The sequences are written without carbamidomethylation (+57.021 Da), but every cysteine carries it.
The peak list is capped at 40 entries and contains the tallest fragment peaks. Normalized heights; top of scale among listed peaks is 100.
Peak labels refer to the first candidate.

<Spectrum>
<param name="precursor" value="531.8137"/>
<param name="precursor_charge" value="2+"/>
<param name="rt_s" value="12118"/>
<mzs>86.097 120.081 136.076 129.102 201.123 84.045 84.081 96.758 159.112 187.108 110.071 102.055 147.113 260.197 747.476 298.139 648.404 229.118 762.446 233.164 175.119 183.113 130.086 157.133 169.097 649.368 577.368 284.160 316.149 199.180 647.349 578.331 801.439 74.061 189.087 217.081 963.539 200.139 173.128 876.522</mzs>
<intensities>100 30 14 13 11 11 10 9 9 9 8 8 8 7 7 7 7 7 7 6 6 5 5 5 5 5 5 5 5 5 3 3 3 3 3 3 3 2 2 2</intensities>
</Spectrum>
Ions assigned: 84.045: Imm-E-H2O | 84.081: Imm-K-NH3 | 86.097: Imm-L/I | 102.055: Imm-E | 120.081: Imm-F | 129.102: y1-H2O | 130.086: y1-NH3 | 147.113: y1 | 159.112: a2 | 169.097: b2-H2O | 187.108: b2 | 189.087: int. SE-CO | 201.123: int. EV-CO | 217.081: int. SE | 229.118: int. EV | 260.197: y2 | 298.139: b3-H2O | 316.149: b3 | 577.368: y5 | 648.404: y6 | 747.476: y7 | 876.522: y8 | 963.539: y9
Match: VSEVAFGIIK
Estimated probability: 99%
Other contenders: -
Calculated monoisotopic mass: 1061.6121 Da
Precursor mass error: +0.7 ppm
Explained intensity: 75%
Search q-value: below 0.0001
From protein: BTB domain-containing protein (TRIADDRAFT_58027, B3S2H5)
Residues: 220-229
Precursor neutral mass: 1061.613 Da

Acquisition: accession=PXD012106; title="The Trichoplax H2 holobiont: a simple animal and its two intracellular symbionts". The analysed material came from Trichoplax sp. H2. Sample details: material: whole animals. The proteins had been digested by trypsin. Recorded with HCD fragmentation (instrument: Q Exactive).